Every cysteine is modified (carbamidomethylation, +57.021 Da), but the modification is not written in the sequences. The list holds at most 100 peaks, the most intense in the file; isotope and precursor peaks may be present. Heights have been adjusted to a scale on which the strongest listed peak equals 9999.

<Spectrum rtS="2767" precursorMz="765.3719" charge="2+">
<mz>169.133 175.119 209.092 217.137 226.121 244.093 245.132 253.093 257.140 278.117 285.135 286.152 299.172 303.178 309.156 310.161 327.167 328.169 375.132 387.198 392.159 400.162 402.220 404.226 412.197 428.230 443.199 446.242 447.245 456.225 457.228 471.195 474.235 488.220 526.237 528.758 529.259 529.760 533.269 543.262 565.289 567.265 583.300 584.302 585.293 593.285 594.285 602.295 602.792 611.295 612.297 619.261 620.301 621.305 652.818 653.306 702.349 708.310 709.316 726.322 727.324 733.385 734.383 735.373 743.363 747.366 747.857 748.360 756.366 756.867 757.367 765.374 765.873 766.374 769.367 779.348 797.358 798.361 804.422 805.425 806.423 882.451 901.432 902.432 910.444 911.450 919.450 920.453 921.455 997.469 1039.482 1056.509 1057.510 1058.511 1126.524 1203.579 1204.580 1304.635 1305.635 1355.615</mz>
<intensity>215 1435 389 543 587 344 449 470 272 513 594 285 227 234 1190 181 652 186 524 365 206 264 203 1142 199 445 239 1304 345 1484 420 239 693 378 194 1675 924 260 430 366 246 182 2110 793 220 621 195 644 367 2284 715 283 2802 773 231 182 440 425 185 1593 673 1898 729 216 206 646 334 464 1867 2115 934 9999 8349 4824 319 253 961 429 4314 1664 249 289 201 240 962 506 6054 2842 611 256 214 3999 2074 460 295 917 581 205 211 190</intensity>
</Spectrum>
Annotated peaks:
175.119  y(1)
209.092  b(2)-17
226.121  b(2)
253.093  int. HD
257.140  int. FH-28
285.135  int. FH
286.152  y(2)-17
299.172  a(3)
303.178  y(2)
309.156  b(3)-18
310.161  b(3)-18 13C
327.167  b(3)
328.169  b(3) 13C
387.198  y(3)-17
400.162  int. FHD
404.226  y(3)
446.242  a(4)
447.245  a(4) 13C
456.225  b(4)-18
457.228  b(4)-18 13C
474.235  b(4)
528.758  y(9)^2+
529.259  y(9)^2+ 13C
529.760  y(9)^2+ 13C2
533.269  y(4)
583.300  a(5)
584.302  a(5) 13C
593.285  b(5)-18
594.285  b(5)-18 13C
602.295  y(10)^2+
602.792  y(10)^2+ 13C
611.295  b(5)
612.297  b(5) 13C
620.301  y(5)
621.305  y(5) 13C
652.818  y(11)^2+
708.310  b(6)-18
709.316  b(6)-18 13C
726.322  b(6)
727.324  b(6) 13C
733.385  y(6)
734.383  y(6) 13C
756.366  prec-18^2+
756.867  prec-18^2+ 13C
757.367  prec-18^2+ 13C2
765.374  prec^2+
765.873  prec^2+ 13C
766.374  prec^2+ 13C2
769.367  a(7)
779.348  b(7)-18
797.358  b(7)
798.361  b(7) 13C
804.422  y(7)
805.425  y(7) 13C
806.423  y(7) 13C2
882.451  a(8)
901.432  y(8)-18
902.432  y(8)-17
910.444  b(8)
911.450  b(8) 13C
919.450  y(8)
920.453  y(8) 13C
921.455  y(8) 13C2
997.469  b(9)
1039.482  y(9)-17
1056.509  y(9)
1057.510  y(9) 13C
1058.511  y(9) 13C2
1126.524  b(10)
1203.579  y(10)
1204.580  y(10) 13C
1304.635  y(11)
1305.635  y(11) 13C
1355.615  b(12)
Candidates, best first:
#1 KN(-17.03)TFHDAISETQR	medium

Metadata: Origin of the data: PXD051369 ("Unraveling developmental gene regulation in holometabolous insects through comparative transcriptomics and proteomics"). The sample is from Bombyx mori. Recorded for this sample: material: whole animal; time: egg, freshly laid (white); stage: egg. The digestion used trypsin. The measurements used Orbitrap Exploris 480 as the mass spectrometer and HCD for fragmentation.